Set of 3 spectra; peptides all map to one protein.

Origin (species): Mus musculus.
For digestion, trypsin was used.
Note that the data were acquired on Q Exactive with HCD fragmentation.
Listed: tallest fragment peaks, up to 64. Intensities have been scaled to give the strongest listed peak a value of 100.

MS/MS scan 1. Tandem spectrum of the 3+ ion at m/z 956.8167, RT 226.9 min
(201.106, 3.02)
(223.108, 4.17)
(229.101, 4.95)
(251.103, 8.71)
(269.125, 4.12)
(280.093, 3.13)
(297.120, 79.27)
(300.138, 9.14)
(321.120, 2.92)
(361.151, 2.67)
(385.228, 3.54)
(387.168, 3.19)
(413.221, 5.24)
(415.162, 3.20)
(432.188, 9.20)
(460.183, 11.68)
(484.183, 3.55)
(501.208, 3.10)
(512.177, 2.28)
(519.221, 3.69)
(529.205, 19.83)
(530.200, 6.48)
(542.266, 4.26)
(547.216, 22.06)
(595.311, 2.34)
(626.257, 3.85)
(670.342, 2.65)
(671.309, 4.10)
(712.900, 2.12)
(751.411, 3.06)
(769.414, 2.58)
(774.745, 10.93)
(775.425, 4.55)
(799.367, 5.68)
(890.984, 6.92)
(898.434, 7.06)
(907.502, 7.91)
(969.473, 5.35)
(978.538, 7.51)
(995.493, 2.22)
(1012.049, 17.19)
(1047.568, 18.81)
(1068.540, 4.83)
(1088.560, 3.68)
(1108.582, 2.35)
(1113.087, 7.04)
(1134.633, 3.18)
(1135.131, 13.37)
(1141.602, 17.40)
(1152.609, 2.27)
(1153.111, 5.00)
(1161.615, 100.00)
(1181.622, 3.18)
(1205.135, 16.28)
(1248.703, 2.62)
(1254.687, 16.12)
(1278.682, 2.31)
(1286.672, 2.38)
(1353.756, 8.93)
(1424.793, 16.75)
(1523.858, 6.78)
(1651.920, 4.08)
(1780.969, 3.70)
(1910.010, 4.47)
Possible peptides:
- [Gln->pyro-Glu]-QGQYSPMAIEEQVAVIYAGVRGYLDK: 99%
Fragment annotation:
(201.106, 3.02) [int. PM-28]
(223.108, 4.17) [int. YS-28]
(229.101, 4.95) [int. PM]
(251.103, 8.71) [int. YS]
(269.125, 4.12) [a3]
(280.093, 3.13) [b3-17]
(297.120, 79.27) [b3]
(300.138, 9.14) [int. PMA]
(321.120, 2.92) [unknown]
(361.151, 2.67) [unknown]
(385.228, 3.54) [unknown]
(387.168, 3.19) [int. SPMA]
(413.221, 5.24) [int. PMAI]
(415.162, 3.20) [unknown]
(432.188, 9.20) [a4]
(460.183, 11.68) [b4]
(484.183, 3.55) [unknown]
(501.208, 3.10) [unknown]
(512.177, 2.28) [unknown]
(519.221, 3.69) [a5]
(529.205, 19.83) [b5-18]
(530.200, 6.48) [unknown]
(542.266, 4.26) [int. PMAIE]
(547.216, 22.06) [b5]
(595.311, 2.34) [y5]
(626.257, 3.85) [b6-18]
(670.342, 2.65) [unknown]
(671.309, 4.10) [int. PMAIEE]
(712.900, 2.12) [y13^2]
(751.411, 3.06) [y6]
(769.414, 2.58) [unknown]
(774.745, 10.93) [unknown]
(775.425, 4.55) [unknown]
(799.367, 5.68) [unknown]
(890.984, 6.92) [y16^2]
(898.434, 7.06) [unknown]
(907.502, 7.91) [y8]
(969.473, 5.35) [unknown]
(978.538, 7.51) [y9]
(995.493, 2.22) [unknown]
(1012.049, 17.19) [y18^2]
(1047.568, 18.81) [y19^2]
(1068.540, 4.83) [unknown]
(1088.560, 3.68) [unknown]
(1108.582, 2.35) [unknown]
(1113.087, 7.04) [y20^2]
(1134.633, 3.18) [unknown]
(1135.131, 13.37) [unknown]
(1141.602, 17.40) [y10]
(1152.609, 2.27) [y21-18^2]
(1153.111, 5.00) [y21-17^2]
(1161.615, 100.00) [y21^2]
(1181.622, 3.18) [unknown]
(1205.135, 16.28) [y22^2]
(1248.703, 2.62) [unknown]
(1254.687, 16.12) [y11]
(1278.682, 2.31) [unknown]
(1286.672, 2.38) [y23^2]
(1353.756, 8.93) [y12]
(1424.793, 16.75) [y13]
(1523.858, 6.78) [y14]
(1651.920, 4.08) [y15]
(1780.969, 3.70) [y16]
(1910.010, 4.47) [y17]

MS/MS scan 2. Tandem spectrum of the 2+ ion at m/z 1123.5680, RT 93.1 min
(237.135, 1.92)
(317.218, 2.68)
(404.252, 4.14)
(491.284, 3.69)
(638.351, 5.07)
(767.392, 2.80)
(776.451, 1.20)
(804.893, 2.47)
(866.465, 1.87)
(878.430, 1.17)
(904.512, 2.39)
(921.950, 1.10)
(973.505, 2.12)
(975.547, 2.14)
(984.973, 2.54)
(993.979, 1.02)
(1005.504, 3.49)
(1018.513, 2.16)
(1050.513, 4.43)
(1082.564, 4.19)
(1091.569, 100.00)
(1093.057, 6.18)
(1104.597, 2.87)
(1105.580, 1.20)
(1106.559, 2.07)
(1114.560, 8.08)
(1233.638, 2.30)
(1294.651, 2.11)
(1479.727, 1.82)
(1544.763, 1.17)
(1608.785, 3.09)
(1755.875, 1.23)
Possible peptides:
- VHGLRNVQAEEM[Oxidation]VEFSSGLK: 99%
Fragment annotation:
(237.135, 1.92) [b2]
(317.218, 2.68) [y3]
(404.252, 4.14) [y4]
(491.284, 3.69) [y5]
(638.351, 5.07) [y6]
(767.392, 2.80) [y7]
(776.451, 1.20) [b7]
(804.893, 2.47) [b14^2]
(866.465, 1.87) [y8]
(878.430, 1.17) [b15^2]
(904.512, 2.39) [b8]
(921.950, 1.10) [b16^2]
(973.505, 2.12) [y18-64^2]
(975.547, 2.14) [b9]
(984.973, 2.54) [b18-18^2]
(993.979, 1.02) [b18^2]
(1005.504, 3.49) [y18^2]
(1018.513, 2.16) [unknown]
(1050.513, 4.43) [b19^2]
(1082.564, 4.19) [unknown]
(1091.569, 100.00) [precursor-64^2]
(1093.057, 6.18) [unknown]
(1104.597, 2.87) [b10]
(1105.580, 1.20) [unknown]
(1106.559, 2.07) [unknown]
(1114.560, 8.08) [precursor-18^2]
(1233.638, 2.30) [b11]
(1294.651, 2.11) [unknown]
(1479.727, 1.82) [b13]
(1544.763, 1.17) [unknown]
(1608.785, 3.09) [b14]
(1755.875, 1.23) [b15]

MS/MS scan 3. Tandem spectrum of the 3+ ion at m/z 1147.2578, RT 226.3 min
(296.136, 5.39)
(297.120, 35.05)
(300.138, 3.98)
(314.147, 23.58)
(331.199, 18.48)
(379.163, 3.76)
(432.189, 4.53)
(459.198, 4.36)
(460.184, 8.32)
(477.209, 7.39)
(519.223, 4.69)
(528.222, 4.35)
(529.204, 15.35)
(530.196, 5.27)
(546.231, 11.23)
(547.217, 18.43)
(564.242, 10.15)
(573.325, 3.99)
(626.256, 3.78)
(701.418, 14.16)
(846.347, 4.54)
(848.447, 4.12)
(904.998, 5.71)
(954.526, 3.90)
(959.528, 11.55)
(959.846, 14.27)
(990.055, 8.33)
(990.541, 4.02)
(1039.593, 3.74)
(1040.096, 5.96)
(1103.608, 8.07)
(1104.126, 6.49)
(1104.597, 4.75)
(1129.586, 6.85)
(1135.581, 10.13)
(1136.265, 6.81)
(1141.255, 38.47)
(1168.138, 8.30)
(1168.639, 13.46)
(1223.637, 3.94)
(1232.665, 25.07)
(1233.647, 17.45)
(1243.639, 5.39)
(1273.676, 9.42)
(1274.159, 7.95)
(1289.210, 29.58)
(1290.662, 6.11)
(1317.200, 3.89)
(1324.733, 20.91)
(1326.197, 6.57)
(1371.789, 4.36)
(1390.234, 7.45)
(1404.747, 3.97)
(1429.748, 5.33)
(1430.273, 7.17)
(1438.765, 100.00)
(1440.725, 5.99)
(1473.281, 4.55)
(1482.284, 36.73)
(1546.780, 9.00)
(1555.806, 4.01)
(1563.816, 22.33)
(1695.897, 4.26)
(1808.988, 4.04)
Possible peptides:
- QGQYSPMAIEEQVAVIYAGVRGYLDKLEPSK: 99%
Fragment annotation:
(296.136, 5.39) [b3-18]
(297.120, 35.05) [b3-17]
(300.138, 3.98) [int. PMA]
(314.147, 23.58) [b3]
(331.199, 18.48) [y3]
(379.163, 3.76) [int. QYS]
(432.189, 4.53) [unknown]
(459.198, 4.36) [b4-18]
(460.184, 8.32) [b4-17]
(477.209, 7.39) [b4]
(519.223, 4.69) [unknown]
(528.222, 4.35) [unknown]
(529.204, 15.35) [unknown]
(530.196, 5.27) [unknown]
(546.231, 11.23) [b5-18]
(547.217, 18.43) [b5-17]
(564.242, 10.15) [b5]
(573.325, 3.99) [y5]
(626.256, 3.78) [unknown]
(701.418, 14.16) [y6]
(846.347, 4.54) [b8-17]
(848.447, 4.12) [y15^2]
(904.998, 5.71) [y16^2]
(954.526, 3.90) [y17^2]
(959.528, 11.55) [unknown]
(959.846, 14.27) [unknown]
(990.055, 8.33) [y18^2]
(990.541, 4.02) [unknown]
(1039.593, 3.74) [y19^2]
(1040.096, 5.96) [y19^2 iso1]
(1103.608, 8.07) [y20^2]
(1104.126, 6.49) [unknown]
(1104.597, 4.75) [unknown]
(1129.586, 6.85) [unknown]
(1135.581, 10.13) [unknown]
(1136.265, 6.81) [unknown]
(1141.255, 38.47) [precursor-18^3]
(1168.138, 8.30) [y21^2]
(1168.639, 13.46) [y21^2 iso1]
(1223.637, 3.94) [y22-18^2]
(1232.665, 25.07) [y22^2]
(1233.647, 17.45) [unknown]
(1243.639, 5.39) [unknown]
(1273.676, 9.42) [unknown]
(1274.159, 7.95) [unknown]
(1289.210, 29.58) [y23^2]
(1290.662, 6.11) [unknown]
(1317.200, 3.89) [unknown]
(1324.733, 20.91) [y24^2]
(1326.197, 6.57) [unknown]
(1371.789, 4.36) [unknown]
(1390.234, 7.45) [y25^2]
(1404.747, 3.97) [unknown]
(1429.748, 5.33) [y26-18^2]
(1430.273, 7.17) [y26-17^2]
(1438.765, 100.00) [y26^2]
(1440.725, 5.99) [unknown]
(1473.281, 4.55) [y27-18^2]
(1482.284, 36.73) [y27^2]
(1546.780, 9.00) [b28-17^2]
(1555.806, 4.01) [unknown]
(1563.816, 22.33) [y28^2]
(1695.897, 4.26) [y15]
(1808.988, 4.04) [y16]

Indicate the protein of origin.
ATP synthase F(1) complex subunit alpha, mitochondrial (Atp5f1a, Q03265).

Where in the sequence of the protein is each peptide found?
VHGLRNVQAEEMVEFSSGLK (84-103), QGQYSPMAIEEQVAVIYAGVRGYLDK (473-498), QGQYSPMAIEEQVAVIYAGVRGYLDKLEPSK (473-503).

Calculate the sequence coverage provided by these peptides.
Together they cover 51 out of 553 residues (9%).